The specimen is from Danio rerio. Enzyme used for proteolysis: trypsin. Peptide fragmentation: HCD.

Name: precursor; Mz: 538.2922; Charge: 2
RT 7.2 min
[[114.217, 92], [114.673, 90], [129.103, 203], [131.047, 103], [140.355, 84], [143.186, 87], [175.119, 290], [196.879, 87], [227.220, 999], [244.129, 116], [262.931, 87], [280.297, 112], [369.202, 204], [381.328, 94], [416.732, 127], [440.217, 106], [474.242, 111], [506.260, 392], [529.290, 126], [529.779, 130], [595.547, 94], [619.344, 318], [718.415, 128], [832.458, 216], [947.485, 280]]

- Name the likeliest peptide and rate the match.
  KDNVLHGHR
Match confidence: almost certain

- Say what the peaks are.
  175.119 -> y1; 244.129 -> b2; 369.202 -> y3; 416.732 -> y7²⁺; 440.217 -> b4-NH3; 474.242 -> y8²⁺; 506.260 -> y4; 529.290 -> prec-H2O²⁺; 529.779 -> prec-NH3²⁺; 619.344 -> y5; 718.415 -> y6; 832.458 -> y7; 947.485 -> y8